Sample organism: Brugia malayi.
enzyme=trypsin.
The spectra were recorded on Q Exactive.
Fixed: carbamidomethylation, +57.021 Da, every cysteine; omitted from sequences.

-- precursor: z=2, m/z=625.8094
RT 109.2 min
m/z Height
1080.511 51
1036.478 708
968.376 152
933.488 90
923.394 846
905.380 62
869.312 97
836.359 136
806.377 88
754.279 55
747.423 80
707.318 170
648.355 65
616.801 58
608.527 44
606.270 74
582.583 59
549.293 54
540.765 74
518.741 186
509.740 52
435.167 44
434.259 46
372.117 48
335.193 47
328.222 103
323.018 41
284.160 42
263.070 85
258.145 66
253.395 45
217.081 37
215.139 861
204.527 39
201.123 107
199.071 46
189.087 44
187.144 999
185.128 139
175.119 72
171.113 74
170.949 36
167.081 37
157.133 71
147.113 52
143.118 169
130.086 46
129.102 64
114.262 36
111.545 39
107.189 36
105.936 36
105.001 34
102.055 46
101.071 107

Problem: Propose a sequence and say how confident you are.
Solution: TLISETSENEK, 0.99

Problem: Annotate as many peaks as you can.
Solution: 147.113: y1 | 606.270: y5 | 707.318: y6 | 836.359: y7 | 923.394: y8 | 1036.478: y9 | 518.741: y9++ | 215.139: b2 | 328.222: b3 | 129.102: y1-H2O | 130.086: y1-NH3 | 258.145: y2-H2O | 905.380: y8-H2O | 509.740: y9-H2O++ | 187.144: a2 | 616.801: parent-H2O++ | 189.087: TS internal | 199.071: SE-H2O internal | 201.123: IS internal | 217.081: SE internal | 102.055: imm E
Another precursor seems to contribute: AVM[Oxidation]DAVVDVTSK [z=2] - 171.113: b2 | 335.193: y3 | 434.259: y4 | 648.355: y6 | 747.423: y7 | 933.488: y9